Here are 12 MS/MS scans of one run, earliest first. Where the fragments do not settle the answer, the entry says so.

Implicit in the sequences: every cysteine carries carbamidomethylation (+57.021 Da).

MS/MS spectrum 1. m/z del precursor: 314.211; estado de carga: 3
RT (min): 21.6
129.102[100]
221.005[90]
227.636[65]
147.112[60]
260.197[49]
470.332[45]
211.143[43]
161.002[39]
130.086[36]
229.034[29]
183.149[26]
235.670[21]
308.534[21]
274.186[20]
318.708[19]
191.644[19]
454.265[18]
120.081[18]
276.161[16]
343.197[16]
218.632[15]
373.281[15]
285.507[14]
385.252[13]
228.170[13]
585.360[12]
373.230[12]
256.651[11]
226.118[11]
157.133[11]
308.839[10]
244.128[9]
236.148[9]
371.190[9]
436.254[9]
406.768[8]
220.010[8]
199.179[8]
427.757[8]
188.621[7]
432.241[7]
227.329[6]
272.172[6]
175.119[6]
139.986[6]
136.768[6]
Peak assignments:
y1-H2O+: 129.102
b4-NH3++: 227.636
y1+: 147.112
y2+: 260.197
y4+: 470.332
b2-NH3+: 211.143
y1-NH3+: 130.086
y4++: 235.670
parent-NH3+++: 308.534
b4-NH3+: 454.265
b5-NH3++: 276.161
internal-VKD: 343.197
y3+: 373.281
b2+: 228.170
y5+: 585.360
internal-KD: 244.128
b4++: 236.148
y7++: 406.768
Best match: KVKDPLIK
Est. probability: 0.99
Elemental formula: C44H81N11O11; Intensity explained: 56%; Measured neutral mass: 939.611 Da

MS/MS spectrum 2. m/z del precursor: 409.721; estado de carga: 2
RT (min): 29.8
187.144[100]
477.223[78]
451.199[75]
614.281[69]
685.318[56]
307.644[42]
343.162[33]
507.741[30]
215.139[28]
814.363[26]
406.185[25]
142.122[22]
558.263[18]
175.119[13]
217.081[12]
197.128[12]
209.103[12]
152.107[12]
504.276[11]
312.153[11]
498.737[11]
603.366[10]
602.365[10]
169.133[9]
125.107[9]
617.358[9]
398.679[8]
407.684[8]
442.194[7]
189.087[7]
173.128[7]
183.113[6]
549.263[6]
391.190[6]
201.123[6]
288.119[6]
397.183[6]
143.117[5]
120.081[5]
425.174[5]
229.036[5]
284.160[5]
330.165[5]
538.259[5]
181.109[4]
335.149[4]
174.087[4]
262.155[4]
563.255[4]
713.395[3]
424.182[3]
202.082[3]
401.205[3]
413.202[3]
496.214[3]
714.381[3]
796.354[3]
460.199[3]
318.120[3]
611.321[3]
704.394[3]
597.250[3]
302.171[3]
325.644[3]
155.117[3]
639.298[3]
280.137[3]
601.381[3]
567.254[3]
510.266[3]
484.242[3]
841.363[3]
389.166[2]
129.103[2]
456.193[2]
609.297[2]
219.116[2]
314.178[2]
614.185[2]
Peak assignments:
y1+: 175.119
y4+: 504.276
y5+: 617.358
y3+: 391.190
a2+: 174.087
y2+: 262.155
b2+: 202.082
parent-NH3++: 401.205
y6+: 704.394
Best match: NSLLESR
Est. probability: 0.90
Elemental formula: C33H59N11O13; Intensity explained: 6%; Measured neutral mass: 817.427 Da
Likely also present: LTLSEAHAACR, charge 3, m/z 410.21; its peaks: b2+ 215.139, y2+ 335.149, y3+ 406.185, y4+ 477.223, y5+ 614.281, y6+ 685.318, y7+ 814.363

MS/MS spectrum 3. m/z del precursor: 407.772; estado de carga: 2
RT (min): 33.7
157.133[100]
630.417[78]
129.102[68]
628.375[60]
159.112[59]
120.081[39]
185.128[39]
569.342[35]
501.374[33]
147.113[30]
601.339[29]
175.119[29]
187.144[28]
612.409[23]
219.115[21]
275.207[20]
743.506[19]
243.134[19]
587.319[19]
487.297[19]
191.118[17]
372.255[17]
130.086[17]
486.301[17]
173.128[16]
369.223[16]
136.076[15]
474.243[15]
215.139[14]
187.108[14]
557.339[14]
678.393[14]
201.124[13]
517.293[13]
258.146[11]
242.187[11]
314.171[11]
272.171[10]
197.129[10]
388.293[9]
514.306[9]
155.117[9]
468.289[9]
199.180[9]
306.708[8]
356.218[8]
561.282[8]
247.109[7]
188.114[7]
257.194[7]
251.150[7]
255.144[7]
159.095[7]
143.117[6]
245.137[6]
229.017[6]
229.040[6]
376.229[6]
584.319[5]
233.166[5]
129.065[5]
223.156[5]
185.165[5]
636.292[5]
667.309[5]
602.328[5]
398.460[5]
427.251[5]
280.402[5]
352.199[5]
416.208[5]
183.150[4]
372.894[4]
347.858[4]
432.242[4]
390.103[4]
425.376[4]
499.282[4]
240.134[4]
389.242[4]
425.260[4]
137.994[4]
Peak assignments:
a2+: 157.133
y5+: 630.417
y1-H2O+: 129.102
b2+: 185.128
y4+: 501.374
y1+: 147.113
y5-H2O+: 612.409
y2+: 275.207
y6+: 743.506
y6++: 372.255
y1-NH3+: 130.086
b3+: 314.171
y3+: 388.293
y5-H2O++: 306.708
internal-LEL: 356.218
b4+: 427.251
Best match: ALELLKK
Est. probability: 0.70
Other contenders: ALELIKK, 0.30
The sequence fits with Ile and with Leu.
Measured neutral mass: 813.529 Da
Likely also present: SVAATIPR, charge 2, m/z 407.74; its peaks: y1+ 175.119, b2+ 187.108, b3+ 258.146, y2+ 272.171, y4+ 486.301, y5+ 557.339, y6+ 628.375

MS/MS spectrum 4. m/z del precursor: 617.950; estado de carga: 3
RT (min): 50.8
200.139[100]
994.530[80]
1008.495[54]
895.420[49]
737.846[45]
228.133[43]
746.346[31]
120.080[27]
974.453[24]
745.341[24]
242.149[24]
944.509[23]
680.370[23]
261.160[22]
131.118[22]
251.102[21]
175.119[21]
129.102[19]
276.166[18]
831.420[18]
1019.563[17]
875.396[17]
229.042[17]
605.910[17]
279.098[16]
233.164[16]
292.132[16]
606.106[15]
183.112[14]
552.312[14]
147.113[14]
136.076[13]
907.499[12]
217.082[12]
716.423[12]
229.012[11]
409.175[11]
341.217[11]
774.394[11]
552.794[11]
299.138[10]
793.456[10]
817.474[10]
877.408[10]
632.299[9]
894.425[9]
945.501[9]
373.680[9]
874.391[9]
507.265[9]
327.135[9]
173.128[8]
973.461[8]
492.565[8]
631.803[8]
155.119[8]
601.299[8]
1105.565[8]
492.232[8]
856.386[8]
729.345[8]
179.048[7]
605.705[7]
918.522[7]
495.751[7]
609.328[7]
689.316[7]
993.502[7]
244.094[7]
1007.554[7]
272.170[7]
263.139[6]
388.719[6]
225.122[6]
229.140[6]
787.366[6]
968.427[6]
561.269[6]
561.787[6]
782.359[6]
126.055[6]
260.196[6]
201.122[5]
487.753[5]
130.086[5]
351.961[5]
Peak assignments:
y13++: 737.846
Imm-F: 120.080
a2+: 251.102
y1+: 175.119
b2+: 279.098
Imm-Y: 136.076
y11++ iso1: 632.299
y5+: 507.265
y13+++ iso1: 492.565
y11++: 631.803
y13+++: 492.232
y13-NH3++: 729.345
y12++: 689.316
y14++: 787.366
b13++: 782.359
Best match: DYVPDSYRHPDAFGGR
Est. probability: 0.90
Elemental formula: C82H114N24O26; Intensity explained: 16%; Measured neutral mass: 1850.828 Da

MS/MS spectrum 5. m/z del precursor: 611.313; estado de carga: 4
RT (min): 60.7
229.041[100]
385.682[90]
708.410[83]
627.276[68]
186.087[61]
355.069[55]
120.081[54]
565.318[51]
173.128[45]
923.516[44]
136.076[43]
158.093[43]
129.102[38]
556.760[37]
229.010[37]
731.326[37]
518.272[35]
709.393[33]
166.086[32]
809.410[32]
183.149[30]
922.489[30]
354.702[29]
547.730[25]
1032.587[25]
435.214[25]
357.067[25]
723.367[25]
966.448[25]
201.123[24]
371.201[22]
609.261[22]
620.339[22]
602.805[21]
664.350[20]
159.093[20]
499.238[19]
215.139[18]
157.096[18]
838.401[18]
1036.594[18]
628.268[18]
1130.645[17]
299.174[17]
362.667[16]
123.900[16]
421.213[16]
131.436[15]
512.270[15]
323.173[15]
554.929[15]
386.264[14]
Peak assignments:
y6+: 708.410
b6+: 627.276
y10++: 565.318
Imm-Y: 136.076
y1-H2O+: 129.102
y6++: 354.702
y9+: 1032.587
b6-H2O+: 609.261
internal-PISPPQ: 620.339
b7++: 362.667
internal-PPQ: 323.173
Best match: SHVSSEPYEPISPPQVPVVHEK
Est. probability: 0.60
Other contenders: something unlisted, 0.40
Measured neutral mass: 2441.223 Da
Likely also present: RVDFHDVQDYADNIK, charge 3, m/z 612.29; its peaks: b3+ 371.201, b4+ 518.272, y6+ 723.367, y7+ 838.401, y8+ 966.448

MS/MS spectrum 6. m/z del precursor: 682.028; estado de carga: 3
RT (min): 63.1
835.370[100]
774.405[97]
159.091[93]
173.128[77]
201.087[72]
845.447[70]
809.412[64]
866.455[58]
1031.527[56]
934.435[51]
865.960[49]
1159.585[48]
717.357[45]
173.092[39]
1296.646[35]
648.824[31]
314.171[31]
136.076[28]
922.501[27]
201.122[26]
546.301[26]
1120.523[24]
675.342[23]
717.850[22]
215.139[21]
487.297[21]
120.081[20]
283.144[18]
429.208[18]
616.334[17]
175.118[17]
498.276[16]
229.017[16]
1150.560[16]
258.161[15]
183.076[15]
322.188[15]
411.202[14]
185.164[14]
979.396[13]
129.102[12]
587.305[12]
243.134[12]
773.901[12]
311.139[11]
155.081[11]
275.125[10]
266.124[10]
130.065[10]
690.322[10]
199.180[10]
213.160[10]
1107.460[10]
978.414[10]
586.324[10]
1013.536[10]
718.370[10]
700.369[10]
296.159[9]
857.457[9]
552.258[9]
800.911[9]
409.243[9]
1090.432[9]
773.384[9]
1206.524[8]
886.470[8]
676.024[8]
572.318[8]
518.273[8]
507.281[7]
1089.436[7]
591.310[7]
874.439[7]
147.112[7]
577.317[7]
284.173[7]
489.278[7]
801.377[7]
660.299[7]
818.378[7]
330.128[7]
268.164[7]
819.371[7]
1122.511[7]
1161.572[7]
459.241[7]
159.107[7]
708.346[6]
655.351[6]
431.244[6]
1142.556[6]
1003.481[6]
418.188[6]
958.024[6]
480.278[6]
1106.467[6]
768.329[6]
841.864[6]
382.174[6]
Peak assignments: no assignments
Best match: not identified
Measured neutral mass: 2043.062 Da
Some peaks fit a peptide that may have been co-isolated: ELWVCEGGGVTR, charge 2, m/z 681.83; its peaks: y1+ 175.118, b2+ 243.134, y5+ 489.278, y6+ 546.301, y7+ 675.342, y8+ 835.370, y9+ 934.435, y10+ 1120.523

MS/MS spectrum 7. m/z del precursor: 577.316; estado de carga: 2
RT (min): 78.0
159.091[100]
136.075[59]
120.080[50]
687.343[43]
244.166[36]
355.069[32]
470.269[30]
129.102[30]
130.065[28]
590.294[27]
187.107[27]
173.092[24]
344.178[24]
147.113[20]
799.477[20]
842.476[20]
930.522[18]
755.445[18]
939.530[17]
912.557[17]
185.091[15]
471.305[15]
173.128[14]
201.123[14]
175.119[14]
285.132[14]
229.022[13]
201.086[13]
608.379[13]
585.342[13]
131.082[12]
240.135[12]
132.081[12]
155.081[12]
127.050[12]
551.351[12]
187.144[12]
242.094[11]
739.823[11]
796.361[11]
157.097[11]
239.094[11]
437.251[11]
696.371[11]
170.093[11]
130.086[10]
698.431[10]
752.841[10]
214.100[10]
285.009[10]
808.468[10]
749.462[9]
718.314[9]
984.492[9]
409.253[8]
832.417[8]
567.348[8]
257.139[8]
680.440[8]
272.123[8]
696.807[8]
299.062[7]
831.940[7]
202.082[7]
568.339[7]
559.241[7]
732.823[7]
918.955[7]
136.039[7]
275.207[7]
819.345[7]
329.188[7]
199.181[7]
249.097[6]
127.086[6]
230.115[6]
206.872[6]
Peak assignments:
Imm-F: 120.080
y2+: 244.166
y9++: 470.269
y1-H2O+: 129.102
a2+: 187.107
y1+: 147.113
y8+: 842.476
y7+: 755.445
y9+: 939.530
y6+: 608.379
y5+: 551.351
y1-NH3+: 130.086
Best match: DVPSFGPPIPK
Est. probability: 0.99
Elemental formula: C55H84N12O15; Intensity explained: 24%; Measured neutral mass: 1152.617 Da

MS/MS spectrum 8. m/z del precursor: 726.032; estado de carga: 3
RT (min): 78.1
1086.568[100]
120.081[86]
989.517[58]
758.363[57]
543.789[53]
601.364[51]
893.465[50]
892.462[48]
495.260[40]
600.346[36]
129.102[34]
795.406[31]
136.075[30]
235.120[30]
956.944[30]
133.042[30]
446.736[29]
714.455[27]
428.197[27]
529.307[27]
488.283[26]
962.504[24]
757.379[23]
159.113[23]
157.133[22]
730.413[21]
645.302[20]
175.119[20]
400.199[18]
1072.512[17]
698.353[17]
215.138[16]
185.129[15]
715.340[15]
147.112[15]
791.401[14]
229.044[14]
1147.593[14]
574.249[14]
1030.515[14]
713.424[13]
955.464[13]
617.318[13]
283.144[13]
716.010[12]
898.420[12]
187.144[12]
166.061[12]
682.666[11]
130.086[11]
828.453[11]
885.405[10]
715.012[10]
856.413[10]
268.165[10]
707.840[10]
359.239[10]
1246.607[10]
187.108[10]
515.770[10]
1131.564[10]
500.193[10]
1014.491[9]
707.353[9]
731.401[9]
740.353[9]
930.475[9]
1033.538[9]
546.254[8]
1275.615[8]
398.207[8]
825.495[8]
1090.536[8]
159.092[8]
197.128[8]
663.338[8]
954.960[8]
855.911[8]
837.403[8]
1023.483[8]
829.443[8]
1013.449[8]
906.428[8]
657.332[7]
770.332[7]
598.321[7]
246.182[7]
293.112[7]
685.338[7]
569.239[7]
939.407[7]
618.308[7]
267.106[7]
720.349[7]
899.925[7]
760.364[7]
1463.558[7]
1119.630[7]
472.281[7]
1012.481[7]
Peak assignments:
y10+: 1086.568
y9+: 989.517
y10++: 543.789
y8+ iso1: 893.465
y8+: 892.462
y9++: 495.260
y7+: 795.406
Imm-Y: 136.075
Imm-C(cam): 133.042
y8++: 446.736
internal-PGLC: 428.197
y14++: 757.379
y1+: 175.119
b10-H2O+: 1072.512
y6+: 698.353
b2+: 215.138
a2+: 187.144
internal-PGL: 268.165
y11+: 1246.607
b9+: 930.475
y7++: 398.207
b10+: 1090.536
b2-H2O+: 197.128
b6+: 663.338
y19-NH3++: 1023.483
parent-NH3+++: 720.349
Best match: LTVDAYPGLCPPPPLESGHR
Est. probability: 0.90
Elemental formula: C97H150N26O29S; Intensity explained: 38%; Measured neutral mass: 2175.074 Da
Likely also present: IVEFHHNHIGQTPAESDFQLLEIAR, charge 4, m/z 726.12; its peaks: y3+ 359.239, y4+ 488.283, y5+ 601.364, b8+ 1014.491

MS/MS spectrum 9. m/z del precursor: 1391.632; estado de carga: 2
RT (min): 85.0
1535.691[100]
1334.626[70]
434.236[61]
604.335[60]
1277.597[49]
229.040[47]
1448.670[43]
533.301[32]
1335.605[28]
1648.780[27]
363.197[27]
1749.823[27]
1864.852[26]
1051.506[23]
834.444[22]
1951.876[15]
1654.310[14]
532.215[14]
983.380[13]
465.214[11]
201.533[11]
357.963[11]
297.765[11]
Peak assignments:
y15+: 1535.691
b15+: 1334.626
y4+: 434.236
y6+: 604.335
y12+: 1277.597
b16+: 1448.670
y5+: 533.301
y16+: 1648.780
y3+: 363.197
y17+: 1749.823
y18+: 1864.852
y10+: 1051.506
y8+: 834.444
Best match: GAGAASSTDSLDTLSNGPEGCMVAVATSR
Est. probability: 0.90
Elemental formula: C110H184N34O46S2; Intensity explained: 76%; Measured neutral mass: 2781.249 Da

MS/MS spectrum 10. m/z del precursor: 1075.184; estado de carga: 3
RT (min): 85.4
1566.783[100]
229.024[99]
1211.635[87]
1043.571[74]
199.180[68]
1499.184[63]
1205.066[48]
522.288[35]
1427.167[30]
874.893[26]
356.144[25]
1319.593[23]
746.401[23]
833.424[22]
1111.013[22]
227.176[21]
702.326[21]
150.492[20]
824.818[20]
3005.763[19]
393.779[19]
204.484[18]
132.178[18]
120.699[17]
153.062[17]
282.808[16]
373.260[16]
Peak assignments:
y14+: 1566.783
y11+: 1211.635
y9+: 1043.571
a2+: 199.180
y28++: 1499.184
y22++: 1205.066
y9++: 522.288
y26++: 1427.167
internal-PEE: 356.144
y6+: 746.401
y7+: 833.424
b2+: 227.176
b7+: 702.326
Best match: LLGSSEDLSSDSESHLPEEPAPLSPQQAFR
Est. probability: 0.90
Elemental formula: C138H215N37O52; Intensity explained: 64%; Measured neutral mass: 3222.530 Da

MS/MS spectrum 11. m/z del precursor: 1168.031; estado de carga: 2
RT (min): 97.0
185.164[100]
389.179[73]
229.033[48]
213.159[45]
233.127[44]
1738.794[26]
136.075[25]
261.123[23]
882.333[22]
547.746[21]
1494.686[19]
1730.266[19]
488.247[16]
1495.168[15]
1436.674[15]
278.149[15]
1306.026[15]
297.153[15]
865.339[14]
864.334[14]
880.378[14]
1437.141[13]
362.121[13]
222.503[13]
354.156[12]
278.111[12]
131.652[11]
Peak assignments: no assignments
Best match: no reliable match
Measured neutral mass: 2334.047 Da

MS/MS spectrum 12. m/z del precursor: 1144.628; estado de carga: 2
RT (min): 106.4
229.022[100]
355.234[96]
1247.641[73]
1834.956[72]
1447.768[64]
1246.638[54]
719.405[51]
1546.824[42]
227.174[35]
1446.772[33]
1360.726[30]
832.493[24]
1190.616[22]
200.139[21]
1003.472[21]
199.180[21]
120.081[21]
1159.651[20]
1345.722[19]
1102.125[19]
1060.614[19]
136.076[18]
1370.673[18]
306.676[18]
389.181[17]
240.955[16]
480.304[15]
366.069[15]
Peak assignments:
b3+: 355.234
y18+: 1834.956
y7+: 719.405
y15-NH3+: 1546.824
b2+: 227.174
y8+: 832.493
a2+: 199.180
Imm-F: 120.081
y11+: 1159.651
y13+: 1345.722
y10+: 1060.614
Best match: LLQVPSSAFADVEVLGPAVTFK
Est. probability: 0.90
Elemental formula: C107H170N24O31; Intensity explained: 43%; Measured neutral mass: 2287.241 Da

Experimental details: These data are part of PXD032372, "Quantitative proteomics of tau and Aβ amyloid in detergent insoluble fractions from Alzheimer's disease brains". Species: Homo sapiens. Recorded for this sample: material: frontal cortex; clinical group: Alzheimer's disease. For digestion, trypsin was used. The peptide ions were fragmented by HCD; the mass spectrometer was Orbitrap Eclipse.